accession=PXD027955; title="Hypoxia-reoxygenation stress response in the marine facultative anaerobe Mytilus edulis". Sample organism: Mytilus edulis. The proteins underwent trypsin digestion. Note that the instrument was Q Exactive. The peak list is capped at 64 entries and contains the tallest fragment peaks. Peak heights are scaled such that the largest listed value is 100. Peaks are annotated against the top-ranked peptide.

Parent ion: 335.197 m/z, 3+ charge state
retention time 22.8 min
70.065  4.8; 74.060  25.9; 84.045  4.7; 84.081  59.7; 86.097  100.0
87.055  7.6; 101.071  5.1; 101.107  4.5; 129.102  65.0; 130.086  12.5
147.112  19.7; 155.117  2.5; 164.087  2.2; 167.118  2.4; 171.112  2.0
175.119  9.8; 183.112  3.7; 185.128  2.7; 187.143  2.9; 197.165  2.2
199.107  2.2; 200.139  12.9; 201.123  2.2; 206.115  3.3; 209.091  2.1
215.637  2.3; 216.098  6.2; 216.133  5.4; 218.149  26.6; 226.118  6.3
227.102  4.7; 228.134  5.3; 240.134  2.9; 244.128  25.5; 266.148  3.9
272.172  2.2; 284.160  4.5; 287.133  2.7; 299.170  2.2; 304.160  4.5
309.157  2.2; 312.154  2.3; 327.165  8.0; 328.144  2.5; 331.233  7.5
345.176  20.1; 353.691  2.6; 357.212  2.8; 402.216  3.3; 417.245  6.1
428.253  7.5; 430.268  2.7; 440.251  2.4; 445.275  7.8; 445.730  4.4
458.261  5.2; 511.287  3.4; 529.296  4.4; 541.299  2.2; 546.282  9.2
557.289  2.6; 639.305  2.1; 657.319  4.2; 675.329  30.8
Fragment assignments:
- 147.11: y1
- 74.06: y1²⁺
- 218.15: y2
- 331.23: y3
- 445.28: y4
- 244.13: b2
- 345.18: b3
- 458.26: b4
- 129.10: y1-H2O
- 130.09: y1-NH3
- 200.14: y2-H2O
- 201.12: y2-NH3
- 428.25: y4-NH3
- 529.30: y5-NH3
- 226.12: b2-H2O
- 227.10: b2-NH3
- 327.17: b3-H2O
- 164.09: b3-H2O²⁺
- 440.25: b4-H2O
- 541.30: b5-H2O
- 101.11: a1
- 216.13: a2
- 430.27: a4
- 185.13: int. IA
- 216.10: int. TN
- 228.13: int. NI
- 299.17: int. NIA
- 84.08: immonium K-NH3
- 86.10: immonium L/I
- 87.06: immonium N
Best hit: KDTLTNIAK (99%)
Elemental formula: C43H78N12O15 | Cleavages seen: 7 of 8 | Species: Mytilus edulis | Neutral mass: 1002.569 Da